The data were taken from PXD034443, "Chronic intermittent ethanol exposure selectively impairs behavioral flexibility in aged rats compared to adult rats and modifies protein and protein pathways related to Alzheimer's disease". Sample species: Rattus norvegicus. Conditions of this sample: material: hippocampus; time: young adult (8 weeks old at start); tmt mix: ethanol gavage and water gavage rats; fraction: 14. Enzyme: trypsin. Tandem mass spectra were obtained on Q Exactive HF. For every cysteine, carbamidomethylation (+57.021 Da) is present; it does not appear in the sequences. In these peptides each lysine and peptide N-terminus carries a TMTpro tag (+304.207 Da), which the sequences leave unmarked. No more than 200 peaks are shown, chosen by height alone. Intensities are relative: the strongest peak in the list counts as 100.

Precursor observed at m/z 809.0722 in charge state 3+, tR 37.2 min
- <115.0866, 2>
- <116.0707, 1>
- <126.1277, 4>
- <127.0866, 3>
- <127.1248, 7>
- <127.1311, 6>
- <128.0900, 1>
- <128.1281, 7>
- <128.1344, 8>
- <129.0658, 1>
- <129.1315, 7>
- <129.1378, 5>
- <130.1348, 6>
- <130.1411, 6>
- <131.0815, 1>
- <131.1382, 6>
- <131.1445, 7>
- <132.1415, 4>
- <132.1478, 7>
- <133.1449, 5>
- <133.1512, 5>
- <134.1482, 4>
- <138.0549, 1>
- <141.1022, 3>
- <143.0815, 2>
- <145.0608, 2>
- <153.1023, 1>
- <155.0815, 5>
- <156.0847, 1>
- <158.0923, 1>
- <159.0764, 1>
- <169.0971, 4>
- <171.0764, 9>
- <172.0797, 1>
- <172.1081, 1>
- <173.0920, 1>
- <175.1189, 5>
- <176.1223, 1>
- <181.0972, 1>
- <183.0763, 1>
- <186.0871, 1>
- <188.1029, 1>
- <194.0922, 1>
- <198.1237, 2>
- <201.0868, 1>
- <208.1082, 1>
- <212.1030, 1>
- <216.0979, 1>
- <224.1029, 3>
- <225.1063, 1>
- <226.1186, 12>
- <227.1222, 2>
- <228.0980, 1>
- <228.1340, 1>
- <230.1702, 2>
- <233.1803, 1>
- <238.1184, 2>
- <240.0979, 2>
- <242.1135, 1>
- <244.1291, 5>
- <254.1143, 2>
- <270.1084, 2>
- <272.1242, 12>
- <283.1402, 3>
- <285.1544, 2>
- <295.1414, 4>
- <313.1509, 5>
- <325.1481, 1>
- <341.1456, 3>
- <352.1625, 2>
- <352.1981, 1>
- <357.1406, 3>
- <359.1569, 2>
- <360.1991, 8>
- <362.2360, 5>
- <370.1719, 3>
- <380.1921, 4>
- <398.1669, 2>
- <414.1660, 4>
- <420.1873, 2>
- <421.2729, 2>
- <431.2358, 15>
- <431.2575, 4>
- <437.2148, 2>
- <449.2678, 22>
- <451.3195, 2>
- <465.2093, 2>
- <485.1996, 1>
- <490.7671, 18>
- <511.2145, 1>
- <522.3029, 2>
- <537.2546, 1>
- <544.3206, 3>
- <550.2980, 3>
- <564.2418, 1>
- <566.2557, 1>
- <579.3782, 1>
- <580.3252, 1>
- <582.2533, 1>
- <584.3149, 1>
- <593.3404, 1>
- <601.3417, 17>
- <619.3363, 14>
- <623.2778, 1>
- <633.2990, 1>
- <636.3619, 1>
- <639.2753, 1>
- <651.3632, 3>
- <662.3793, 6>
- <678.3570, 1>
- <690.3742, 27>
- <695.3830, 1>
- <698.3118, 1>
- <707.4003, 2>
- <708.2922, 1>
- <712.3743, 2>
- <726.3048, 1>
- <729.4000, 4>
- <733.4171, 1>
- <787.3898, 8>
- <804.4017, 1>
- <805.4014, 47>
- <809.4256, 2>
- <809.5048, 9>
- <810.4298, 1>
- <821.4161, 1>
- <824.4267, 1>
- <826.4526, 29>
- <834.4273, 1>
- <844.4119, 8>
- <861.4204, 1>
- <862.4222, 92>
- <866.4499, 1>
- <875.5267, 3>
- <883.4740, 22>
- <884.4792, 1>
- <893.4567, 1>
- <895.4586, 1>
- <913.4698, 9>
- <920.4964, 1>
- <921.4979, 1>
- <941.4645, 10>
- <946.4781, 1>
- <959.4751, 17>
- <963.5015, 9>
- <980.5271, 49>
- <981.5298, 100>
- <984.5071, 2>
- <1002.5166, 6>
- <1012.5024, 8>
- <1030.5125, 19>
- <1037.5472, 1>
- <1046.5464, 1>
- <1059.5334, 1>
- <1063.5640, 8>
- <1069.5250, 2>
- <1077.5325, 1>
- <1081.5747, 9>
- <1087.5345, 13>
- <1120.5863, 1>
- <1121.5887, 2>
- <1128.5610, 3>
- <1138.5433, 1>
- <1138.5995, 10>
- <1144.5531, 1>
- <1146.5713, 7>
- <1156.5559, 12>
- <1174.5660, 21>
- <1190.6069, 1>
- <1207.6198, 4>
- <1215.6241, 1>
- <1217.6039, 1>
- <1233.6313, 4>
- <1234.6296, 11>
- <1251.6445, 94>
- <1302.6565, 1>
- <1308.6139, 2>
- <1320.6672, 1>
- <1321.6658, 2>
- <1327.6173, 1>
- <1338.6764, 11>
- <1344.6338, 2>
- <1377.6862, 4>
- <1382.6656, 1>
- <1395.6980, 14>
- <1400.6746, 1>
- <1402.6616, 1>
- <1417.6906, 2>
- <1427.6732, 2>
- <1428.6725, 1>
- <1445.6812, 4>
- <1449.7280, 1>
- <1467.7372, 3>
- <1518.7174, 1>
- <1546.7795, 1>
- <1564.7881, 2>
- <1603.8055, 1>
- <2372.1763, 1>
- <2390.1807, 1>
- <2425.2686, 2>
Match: GSP[+15.9949]GADGPAGSP[+15.9949]GTPGPQGIAGQR
Match confidence: 75%
What each peak is:
y(1): 175.12
y(3): 360.20
y(4): 431.24
y(5): 544.32
y(6): 601.34
y(7): 729.40
y(8): 826.45
y(9): 883.47
y(10): 980.53
y(10)^2: 490.77
y(11): 1081.57
y(12): 1138.60
y(13): 1251.64
y(14): 1338.68
y(15): 1395.70
b(1): 362.24
b(2): 449.27
b(4): 619.34
b(5): 690.37
b(6): 805.40
b(7): 862.42
b(8): 959.48
b(9): 1030.51
b(10): 1087.53
b(11): 1174.57
b(13): 1344.63
b(14): 1445.68
y(1)-NH3: 158.09
y(6)-NH3: 584.31
y(7)-NH3: 712.37
y(9)-NH3: 866.45
y(10)-NH3: 963.50
y(11)-H2O: 1063.56
y(12)-H2O: 1120.59
y(13)-H2O: 1233.63
y(14)-H2O: 1320.67
y(15)-H2O: 1377.69
b(2)-H2O: 431.26
b(6)-H2O: 787.39
b(7)-H2O: 844.41
b(8)-H2O: 941.46
b(9)-H2O: 1012.50
b(10)-H2O: 1069.53
b(11)-H2O: 1156.56
b(14)-H2O: 1427.67
a(2): 421.27
a(5): 662.38
a(7): 834.43
a(9): 1002.52
a(10): 1059.53
a(11): 1146.57
a(14): 1417.69
int GP-CO: 127.09
int GA: 129.07
int GT-CO: 131.08
int PA-CO: 141.10
int P[+15.9949]G-CO: 143.08
int GS: 145.06
int GP: 155.08
int GT: 159.08
int PA: 169.10
int P[+15.9949]G: 171.08
int SP[+15.9949]-CO: 173.09
int SP[+15.9949]-H2O: 183.08
int QG: 186.09
int PQ-CO: 198.12
int SP[+15.9949]: 201.09
int AGS: 216.10
int PQ: 226.12
int P[+15.9949]GA: 242.11
int P[+15.9949]GT-H2O: 254.11
int DGP: 270.11
int P[+15.9949]GT: 272.12
int GPQ: 283.14
int PAGS: 313.15
int ADGP: 341.15
int P[+15.9949]GAD: 357.14
int SP[+15.9949]GT: 359.16
int PGPQ: 380.19
int PGPQG: 437.21
int P[+15.9949]GADGP: 511.21
int PGPQGI: 550.30
tag reporter: 126.13
tag reporter: 127.12
tag reporter: 127.13
tag reporter: 128.13
tag reporter: 128.13
tag reporter: 129.13
tag reporter: 129.14
tag reporter: 130.13
tag reporter: 130.14
tag reporter: 131.14
tag reporter: 131.14
tag reporter: 132.14
tag reporter: 132.15
tag reporter: 133.14
tag reporter: 133.15
tag reporter: 134.15
int GP-CO isotope: 128.09
int GP isotope: 156.08
int P[+15.9949]G isotope: 172.08
y(1) isotope: 176.12
int PQ isotope: 227.12
y(9) isotope: 884.48
b(14)-H2O isotope: 1428.67